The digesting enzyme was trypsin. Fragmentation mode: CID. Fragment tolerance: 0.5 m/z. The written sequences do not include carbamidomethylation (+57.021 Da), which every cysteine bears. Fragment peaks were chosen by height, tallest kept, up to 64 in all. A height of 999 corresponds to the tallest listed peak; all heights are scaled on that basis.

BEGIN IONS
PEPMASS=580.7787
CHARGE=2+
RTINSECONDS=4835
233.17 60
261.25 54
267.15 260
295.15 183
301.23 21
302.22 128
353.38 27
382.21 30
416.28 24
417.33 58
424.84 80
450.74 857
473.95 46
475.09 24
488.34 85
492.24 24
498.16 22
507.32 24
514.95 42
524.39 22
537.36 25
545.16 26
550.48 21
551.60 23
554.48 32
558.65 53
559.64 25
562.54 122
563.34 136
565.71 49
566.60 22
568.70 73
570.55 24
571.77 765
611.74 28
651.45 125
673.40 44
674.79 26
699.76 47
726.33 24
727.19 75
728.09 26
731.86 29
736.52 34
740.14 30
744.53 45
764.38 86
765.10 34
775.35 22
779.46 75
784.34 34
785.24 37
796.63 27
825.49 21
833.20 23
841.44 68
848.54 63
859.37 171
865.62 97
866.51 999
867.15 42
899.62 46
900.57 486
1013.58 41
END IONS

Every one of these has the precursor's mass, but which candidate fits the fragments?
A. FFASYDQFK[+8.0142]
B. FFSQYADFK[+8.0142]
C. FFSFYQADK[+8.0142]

The peptide is FFSQYADFK[+8.0142] (B). Matching b and y ions: 7 for A, 13 for B and 6 for C.

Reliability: 99%
Marked peaks: 302.22 = y(2) | 417.33 = y(3) | 488.34 = y(4) | 651.45 = y(5) | 779.46 = y(6) | 866.51 = y(7) | 1013.58 = y(8) | 507.32 = y(8)^2 | 295.15 = b(2) | 382.21 = b(3) | 673.40 = b(5) | 744.53 = b(6) | 859.37 = b(7) | 848.54 = y(7)-H2O | 424.84 = y(7)-H2O^2 | 492.24 = b(4)-H2O | 726.33 = b(6)-H2O | 841.44 = b(7)-H2O | 267.15 = a(2) | 571.77 = precursor-H2O^2